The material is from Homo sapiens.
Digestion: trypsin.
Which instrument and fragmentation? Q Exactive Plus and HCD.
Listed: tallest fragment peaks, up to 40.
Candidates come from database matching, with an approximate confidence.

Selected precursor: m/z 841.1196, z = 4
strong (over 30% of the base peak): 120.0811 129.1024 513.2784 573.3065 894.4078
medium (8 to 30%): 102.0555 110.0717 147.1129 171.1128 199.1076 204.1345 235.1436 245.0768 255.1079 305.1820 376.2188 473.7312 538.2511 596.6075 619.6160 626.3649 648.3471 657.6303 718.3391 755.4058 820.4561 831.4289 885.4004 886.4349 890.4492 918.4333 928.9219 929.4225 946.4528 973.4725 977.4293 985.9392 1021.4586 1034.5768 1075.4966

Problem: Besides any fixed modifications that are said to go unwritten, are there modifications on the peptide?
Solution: Yes, modified as follows: phosphorylation on S13.

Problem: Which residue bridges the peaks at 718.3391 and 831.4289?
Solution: A difference of 113.0898 is observed; it matches leucine or isoleucine (L/I), residue mass 113.0841.

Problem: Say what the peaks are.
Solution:
147.1129,y1
204.1345,y2
305.1820,y3
376.2188,y4
513.2784,y5
626.3649,y6
755.4058,y7
973.4725,y9
894.4078,y16^2+
596.6075,y16^3+
199.1076,b2
718.3391,b6
831.4289,b7
946.4528,b8
473.7312,b8^2+
1075.4966,b9
538.2511,b9^2+
129.1024,y1-H2O
885.4004,y16-H2O^2+
928.9219,y17-H3PO4^2+
985.9392,y18-H3PO4^2+
1021.4586,y19-H3PO4^2+
929.4225,b8-NH3
171.1128,a2
245.0768,internal DE
102.0555,immonium E
110.0717,immonium H
120.0811,immonium F

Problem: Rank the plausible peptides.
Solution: TPFKDEIDEFANS[+79.9663]PSEDKEESMEIHATGK
Confidence: 0.95

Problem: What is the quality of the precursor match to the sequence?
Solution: Theoretical m/z 841.1168; mass error +3.3 ppm.

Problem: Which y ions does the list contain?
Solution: y1, y2, y3, y4, y5, y6, y7, y9 and y16.